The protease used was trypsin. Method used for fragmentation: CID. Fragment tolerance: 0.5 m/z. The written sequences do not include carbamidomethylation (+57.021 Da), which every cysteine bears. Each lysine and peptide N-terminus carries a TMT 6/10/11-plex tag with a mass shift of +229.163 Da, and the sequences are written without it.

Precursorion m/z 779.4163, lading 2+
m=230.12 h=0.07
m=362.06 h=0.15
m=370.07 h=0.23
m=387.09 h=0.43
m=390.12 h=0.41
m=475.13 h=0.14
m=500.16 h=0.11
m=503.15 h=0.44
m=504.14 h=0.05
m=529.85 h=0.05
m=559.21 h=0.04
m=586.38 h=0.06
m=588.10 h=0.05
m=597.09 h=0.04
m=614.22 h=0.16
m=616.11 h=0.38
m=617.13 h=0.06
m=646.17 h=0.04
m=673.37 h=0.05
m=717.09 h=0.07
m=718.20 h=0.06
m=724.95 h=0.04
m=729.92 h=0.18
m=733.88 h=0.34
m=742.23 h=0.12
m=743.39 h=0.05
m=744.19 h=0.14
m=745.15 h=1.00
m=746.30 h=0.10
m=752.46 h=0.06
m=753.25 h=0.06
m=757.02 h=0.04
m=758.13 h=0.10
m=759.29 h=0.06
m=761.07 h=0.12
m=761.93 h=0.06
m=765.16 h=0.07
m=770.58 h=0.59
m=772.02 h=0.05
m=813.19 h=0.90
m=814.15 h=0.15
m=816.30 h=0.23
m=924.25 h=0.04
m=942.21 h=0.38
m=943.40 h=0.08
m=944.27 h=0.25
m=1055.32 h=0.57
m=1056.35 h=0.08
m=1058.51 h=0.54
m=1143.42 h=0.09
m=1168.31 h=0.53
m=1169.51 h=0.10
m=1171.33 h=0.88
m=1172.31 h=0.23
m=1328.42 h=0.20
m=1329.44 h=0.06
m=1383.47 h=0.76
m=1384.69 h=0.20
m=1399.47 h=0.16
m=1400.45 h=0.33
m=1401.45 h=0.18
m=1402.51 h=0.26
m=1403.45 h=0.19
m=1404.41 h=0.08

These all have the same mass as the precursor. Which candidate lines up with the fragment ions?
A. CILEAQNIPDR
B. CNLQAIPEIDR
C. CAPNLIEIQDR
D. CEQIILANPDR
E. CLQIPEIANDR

A
Totals of matched b and y ions: 17 for A, 9 for B, 4 for C, 5 for D and 10 for E.

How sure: 0.99
Peak identities:
745.15: b4
813.19: y7
1171.33: b8
1383.47: b10
770.58: p-H2O 2+
1055.32: y9
1058.51: b7
1168.31: y10
503.15: b2
387.09: y3
390.12: b1
942.21: y8
616.11: b3
944.27: b6
1172.31: b8 iso1
370.07: y3-NH3
816.30: b5
614.22: y5
362.06: a1
814.15: y7 iso1
475.13: a2
742.23: y6
500.16: y4
1169.51: y10 iso1
746.30: b4 iso1
1143.42: a8
1056.35: y9 iso1
943.40: y8 iso1
717.09: a4
617.13: b3 iso1
743.39: y6 iso1
504.14: b2 iso1
588.10: a3
597.09: y5-NH3
924.25: y8-H2O